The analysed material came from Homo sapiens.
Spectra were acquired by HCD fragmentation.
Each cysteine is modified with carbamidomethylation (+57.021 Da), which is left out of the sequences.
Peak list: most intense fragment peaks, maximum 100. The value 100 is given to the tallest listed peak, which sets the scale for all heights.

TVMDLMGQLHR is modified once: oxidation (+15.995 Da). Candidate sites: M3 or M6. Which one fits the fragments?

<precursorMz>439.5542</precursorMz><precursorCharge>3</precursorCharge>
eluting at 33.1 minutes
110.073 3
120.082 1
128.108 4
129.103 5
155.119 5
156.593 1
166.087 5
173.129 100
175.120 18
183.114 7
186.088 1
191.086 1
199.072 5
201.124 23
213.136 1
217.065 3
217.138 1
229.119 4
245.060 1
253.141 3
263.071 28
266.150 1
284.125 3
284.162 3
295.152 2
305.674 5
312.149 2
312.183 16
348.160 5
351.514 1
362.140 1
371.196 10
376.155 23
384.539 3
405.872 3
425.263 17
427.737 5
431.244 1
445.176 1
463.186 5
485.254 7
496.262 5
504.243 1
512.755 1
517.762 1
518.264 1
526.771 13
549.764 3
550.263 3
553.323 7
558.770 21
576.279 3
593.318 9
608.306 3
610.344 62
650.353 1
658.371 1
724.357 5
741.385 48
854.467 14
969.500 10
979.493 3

M3 is the site: TVM[Oxidation]DLMGQLHR. y6+ at 741.385, y7+ at 854.467 and y8+ at 969.500 can be matched with the modification on M3, but not with it on M6.

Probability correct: 0.99
Assignments:
173.129: a2+
610.344: y5+
741.385: y6+
263.071: int M[Oxidation]D
376.155: int M[Oxidation]DL
201.124: b2+
558.770: y9++
175.120: y1+
425.263: y3+
312.183: y2+
854.467: y7+
526.771: y9-CH4SO++
969.500: y8+
371.196: y6++
593.318: y5-NH3+
553.323: y4+
485.254: y8++
183.114: b2-H2O+
427.737: y7++
463.186: b4+
348.160: b3+
305.674: y5++
724.357: y6-NH3+
229.119: int DL
284.162: b3-CH4SO+
405.872: y10+++
110.073: immonium H
608.306: y10++
550.263: y9-NH3++
576.279: b5+
549.764: y9-H2O++
295.152: y2-NH3+
445.176: b4-H2O+
213.136: y3++
186.088: int GQ
362.140: int VM[Oxidation]D
156.593: y2++